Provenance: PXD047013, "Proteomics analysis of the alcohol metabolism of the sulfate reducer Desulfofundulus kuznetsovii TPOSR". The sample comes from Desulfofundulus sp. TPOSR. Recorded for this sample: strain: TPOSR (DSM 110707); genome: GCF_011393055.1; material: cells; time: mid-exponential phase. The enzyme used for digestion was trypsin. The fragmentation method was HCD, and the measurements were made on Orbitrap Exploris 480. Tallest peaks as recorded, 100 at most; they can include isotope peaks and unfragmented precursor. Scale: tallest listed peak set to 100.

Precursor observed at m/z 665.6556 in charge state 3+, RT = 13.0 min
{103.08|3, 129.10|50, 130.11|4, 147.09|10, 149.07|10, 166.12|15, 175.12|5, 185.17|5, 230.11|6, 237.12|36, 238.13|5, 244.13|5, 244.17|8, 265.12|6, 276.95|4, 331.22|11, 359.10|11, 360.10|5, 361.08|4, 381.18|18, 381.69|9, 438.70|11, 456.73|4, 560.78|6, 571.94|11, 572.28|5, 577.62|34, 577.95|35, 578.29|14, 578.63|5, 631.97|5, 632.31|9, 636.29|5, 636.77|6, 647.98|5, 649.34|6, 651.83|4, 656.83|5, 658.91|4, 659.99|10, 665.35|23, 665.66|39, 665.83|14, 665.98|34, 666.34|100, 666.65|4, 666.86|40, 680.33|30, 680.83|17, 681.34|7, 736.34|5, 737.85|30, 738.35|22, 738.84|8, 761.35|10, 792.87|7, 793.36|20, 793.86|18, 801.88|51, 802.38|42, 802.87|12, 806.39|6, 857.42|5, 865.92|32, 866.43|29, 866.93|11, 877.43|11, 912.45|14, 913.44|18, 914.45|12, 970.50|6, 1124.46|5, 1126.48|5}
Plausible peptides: {"TYKQDGVIVDDGEEDRR": "99%"}
PTMs: none
Backbone bonds with an ion: 8 of 16
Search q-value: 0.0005
Protein: DNA-binding transcriptional regulator, Lrp family (SAMN02745219_02826, A0A1M6KAD2)
Ion assignments:
801.88 y14++
802.38 y14++ iso1
665.66 precursor+++
237.12 a2
577.95 y15+++ iso1
577.62 y15+++
865.92 y15++
680.33 y12++
737.85 y13++
866.43 y15++ iso1
738.35 y13++ iso1
793.36 y14-NH3++
381.18 y6++
793.86 y14-NH3++ iso1
680.83 y12++ iso1
166.12 y2++
578.29 y15+++ iso2
802.87 y14++ iso2
866.93 y15++ iso2
331.22 y2
438.70 y7++
659.99 precursor-NH3+++
381.69 y6++ iso1
681.34 y12++ iso2
792.87 y14-H2O++
265.12 b2
578.63 y15+++ iso3
857.42 y15-NH3++
238.13 a2 iso1
175.12 y1